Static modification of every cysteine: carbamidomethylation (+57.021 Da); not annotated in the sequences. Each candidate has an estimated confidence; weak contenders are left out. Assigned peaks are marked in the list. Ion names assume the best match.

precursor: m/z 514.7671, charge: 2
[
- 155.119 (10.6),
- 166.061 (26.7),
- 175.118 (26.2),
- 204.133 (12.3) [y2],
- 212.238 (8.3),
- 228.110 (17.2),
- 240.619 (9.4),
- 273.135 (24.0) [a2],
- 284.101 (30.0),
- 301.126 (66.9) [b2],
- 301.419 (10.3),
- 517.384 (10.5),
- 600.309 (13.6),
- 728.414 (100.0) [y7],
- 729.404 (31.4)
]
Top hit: YHPSRPSGK, probability 0.90
Precursor error: -0.3 ppm; Intensity explained: 51%; Bond coverage: 2 of 8; Protein match: Uncharacterized protein Rv1339 (Rv1339, P9WGC1); Position in protein: 94-102; Organism: Mycobacterium tuberculosis

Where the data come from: Species sampled: Mycobacterium tuberculosis. The sample: material: cells; medium: Middlebrook 7H9 with OADC; extract: whole-cell lysate, in-gel trypsin digest. Cleavage enzyme: trypsin. The measurements were made on Q Exactive.